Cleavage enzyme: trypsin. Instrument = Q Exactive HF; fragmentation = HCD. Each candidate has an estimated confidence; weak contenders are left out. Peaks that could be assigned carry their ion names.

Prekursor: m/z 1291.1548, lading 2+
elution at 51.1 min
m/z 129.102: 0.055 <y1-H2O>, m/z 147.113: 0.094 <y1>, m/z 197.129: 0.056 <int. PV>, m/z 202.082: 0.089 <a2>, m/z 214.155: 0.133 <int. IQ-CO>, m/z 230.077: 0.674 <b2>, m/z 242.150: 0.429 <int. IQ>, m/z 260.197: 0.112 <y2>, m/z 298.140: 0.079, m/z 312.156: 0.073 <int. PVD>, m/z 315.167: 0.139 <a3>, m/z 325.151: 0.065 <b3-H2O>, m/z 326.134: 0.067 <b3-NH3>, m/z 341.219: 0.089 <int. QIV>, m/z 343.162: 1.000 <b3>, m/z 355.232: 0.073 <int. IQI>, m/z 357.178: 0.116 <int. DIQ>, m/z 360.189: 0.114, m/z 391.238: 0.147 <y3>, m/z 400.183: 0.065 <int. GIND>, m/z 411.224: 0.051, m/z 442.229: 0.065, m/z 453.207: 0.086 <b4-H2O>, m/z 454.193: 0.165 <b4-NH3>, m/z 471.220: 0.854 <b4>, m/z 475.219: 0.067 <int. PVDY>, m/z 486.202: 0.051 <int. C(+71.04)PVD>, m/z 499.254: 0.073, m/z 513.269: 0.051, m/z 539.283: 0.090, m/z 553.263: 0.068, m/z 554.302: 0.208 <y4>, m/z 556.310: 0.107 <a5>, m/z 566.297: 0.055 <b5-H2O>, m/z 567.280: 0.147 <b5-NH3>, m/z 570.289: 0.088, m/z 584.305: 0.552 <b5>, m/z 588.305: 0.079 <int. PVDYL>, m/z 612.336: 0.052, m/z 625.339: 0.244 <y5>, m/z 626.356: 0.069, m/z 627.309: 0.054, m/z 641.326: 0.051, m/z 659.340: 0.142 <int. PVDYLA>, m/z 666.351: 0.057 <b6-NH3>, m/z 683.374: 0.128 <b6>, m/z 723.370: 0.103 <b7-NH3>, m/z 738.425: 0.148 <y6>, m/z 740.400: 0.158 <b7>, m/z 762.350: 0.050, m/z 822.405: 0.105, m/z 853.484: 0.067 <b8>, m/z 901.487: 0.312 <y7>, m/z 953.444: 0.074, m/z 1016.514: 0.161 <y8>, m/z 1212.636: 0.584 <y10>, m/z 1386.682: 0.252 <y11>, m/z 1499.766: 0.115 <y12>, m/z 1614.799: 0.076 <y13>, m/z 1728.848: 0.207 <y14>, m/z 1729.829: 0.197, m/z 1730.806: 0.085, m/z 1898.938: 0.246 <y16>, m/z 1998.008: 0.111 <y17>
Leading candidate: NDIQIVGINDLC(+71.04)PVDYLAYMLK - fairly high, 90%
Mods: propionamide on C12
Elemental formula: C116H185N27O35S2
Intensity explained: 86%
Backbone bonds with an ion: 19 of 21
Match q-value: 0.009
Order taken from the database: N1-D2, P13-V14